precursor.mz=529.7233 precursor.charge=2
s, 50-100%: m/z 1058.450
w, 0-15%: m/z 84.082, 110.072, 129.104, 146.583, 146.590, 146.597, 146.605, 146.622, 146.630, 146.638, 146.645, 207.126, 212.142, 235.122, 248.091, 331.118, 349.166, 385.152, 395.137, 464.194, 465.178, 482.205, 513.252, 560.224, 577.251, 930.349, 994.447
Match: KM[+15.9949]WDPHND
Match confidence: near certain, 99%
Close rivals: none close
Molecular formula: C45H63N13O15S | Theoretical neutral mass: 1057.4287 Da | Precursor error: +3.1 ppm | Matched intensity: 82% | Bond coverage: 4 of 7 | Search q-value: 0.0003 | Source protein: U1 small nuclear ribonucleoprotein 70 kDa (SNRNP70, P08621) | Location: 87-94 | Taxon: Homo sapiens | Stretches of unproven order: M2-D4, N7-D8
Fragment ions: 248.091 = y_2, 385.152 = y_3, 482.205 = y_4, 930.349 = y_7, 577.251 = b_4, 464.194 = y_4-H2O, 465.178 = y_4-NH3, 212.142 = b_2-CH4SO, 513.252 = b_4-CH4SO, 560.224 = b_4-NH3, 1058.450 = parent, 349.166 = int PHN, 84.082 = immonium K-NH3, 110.072 = immonium H

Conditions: The sample was taken from Homo sapiens. Sample details: run type: fraction series; strain: SK-N-MC expressing HLA-A*02:01; material: cells; health: Ewing sarcoma; treatment: untreated; extract: HLA class I peptides (bb7.2 immunoprecipitation); fraction: 3. Sample preparation did not include digestion with a protease. Acquisition was done on Orbitrap Fusion.